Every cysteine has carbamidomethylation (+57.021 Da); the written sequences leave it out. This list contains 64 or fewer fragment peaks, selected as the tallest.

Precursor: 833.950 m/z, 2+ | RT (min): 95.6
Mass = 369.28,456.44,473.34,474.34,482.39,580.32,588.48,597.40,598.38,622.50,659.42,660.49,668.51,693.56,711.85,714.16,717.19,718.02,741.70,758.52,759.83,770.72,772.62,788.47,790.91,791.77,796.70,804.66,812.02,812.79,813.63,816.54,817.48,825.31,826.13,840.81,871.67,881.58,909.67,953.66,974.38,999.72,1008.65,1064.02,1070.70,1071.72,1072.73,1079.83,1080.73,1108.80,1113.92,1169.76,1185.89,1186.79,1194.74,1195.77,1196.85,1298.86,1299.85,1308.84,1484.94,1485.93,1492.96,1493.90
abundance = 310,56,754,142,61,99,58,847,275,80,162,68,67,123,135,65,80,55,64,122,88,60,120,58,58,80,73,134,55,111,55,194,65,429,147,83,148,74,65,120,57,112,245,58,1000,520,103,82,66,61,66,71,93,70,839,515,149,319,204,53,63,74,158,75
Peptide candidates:
1) [Delta:H(2)C(2)]-RADLDAQLVADNIAR (more likely than not, 75%)
Ion assignments:
- 369.28: b3
- 456.44: y4-NH3
- 473.34: y4
- 474.34: y4 isotope
- 482.39: b4
- 580.32: b5-NH3
- 588.48: y5
- 597.40: b5
- 598.38: b5 isotope
- 659.42: y6
- 660.49: y6 isotope
- 668.51: b6
- 758.52: y7
- 825.31: p-H2O++
- 871.67: y8
- 881.58: a8
- 909.67: b8
- 999.72: y9
- 1008.65: b9
- 1070.70: y10
- 1071.72: y10 isotope
- 1185.89: y11
- 1186.79: y11 isotope
- 1194.74: b11
- 1195.77: b11 isotope
- 1298.86: y12
- 1299.85: y12 isotope
- 1308.84: b12
- 1484.94: y14
- 1492.96: b14
- 1493.90: b14 isotope

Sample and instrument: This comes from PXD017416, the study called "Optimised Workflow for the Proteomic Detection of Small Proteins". The sample analysed here came from Bacillus subtilis subsp. subtilis str. 168. The digest was prepared with trypsin. Fragment ions were generated by CID. Fragment tolerance: 0.5 m/z.